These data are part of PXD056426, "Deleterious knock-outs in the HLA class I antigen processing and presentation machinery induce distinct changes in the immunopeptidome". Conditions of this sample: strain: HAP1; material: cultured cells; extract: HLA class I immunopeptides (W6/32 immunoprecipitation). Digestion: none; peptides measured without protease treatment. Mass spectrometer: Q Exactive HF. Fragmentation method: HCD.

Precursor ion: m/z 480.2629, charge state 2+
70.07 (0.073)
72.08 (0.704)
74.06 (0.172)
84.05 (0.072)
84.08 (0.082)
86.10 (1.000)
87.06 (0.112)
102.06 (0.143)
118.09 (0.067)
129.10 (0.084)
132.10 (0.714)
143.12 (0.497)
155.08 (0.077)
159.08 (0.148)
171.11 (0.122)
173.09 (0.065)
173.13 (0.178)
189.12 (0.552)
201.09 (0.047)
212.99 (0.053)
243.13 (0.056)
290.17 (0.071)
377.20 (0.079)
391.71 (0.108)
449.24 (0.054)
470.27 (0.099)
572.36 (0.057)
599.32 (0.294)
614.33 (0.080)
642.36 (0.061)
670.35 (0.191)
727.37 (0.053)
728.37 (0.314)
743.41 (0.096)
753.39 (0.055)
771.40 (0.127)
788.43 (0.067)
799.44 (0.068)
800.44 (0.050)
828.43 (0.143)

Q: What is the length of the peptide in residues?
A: It contains 9 residues.

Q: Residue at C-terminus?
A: Leucine or isoleucine (L/I)

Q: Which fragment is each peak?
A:
  132.10 y1 +L
  189.12 y2 +G
  290.17 y3 +T
  470.27 b4
  599.32 b5 +E
  670.35 b6 +A
  771.40 b7 +T
  828.43 b8 +G
  171.11 y2-18
  753.39 b7-18
  377.20 b7-18^2
  642.36 a6
  743.41 a7
  155.08 int AT-18
  159.08 int TG
  173.09 int AT
  201.09 int AE
  243.13 int EL
  74.06 immonium T
  84.05 immonium E-18
  86.10 immonium L/I
  102.06 immonium E

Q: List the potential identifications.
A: RELAEATGL, confident

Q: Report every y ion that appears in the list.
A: y1, y2 and y3.

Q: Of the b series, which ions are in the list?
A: b4, b5, b6, b7 and b8.

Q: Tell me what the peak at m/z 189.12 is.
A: m/z 189.12 is y2: the last 2 residues (GL), charge 1+.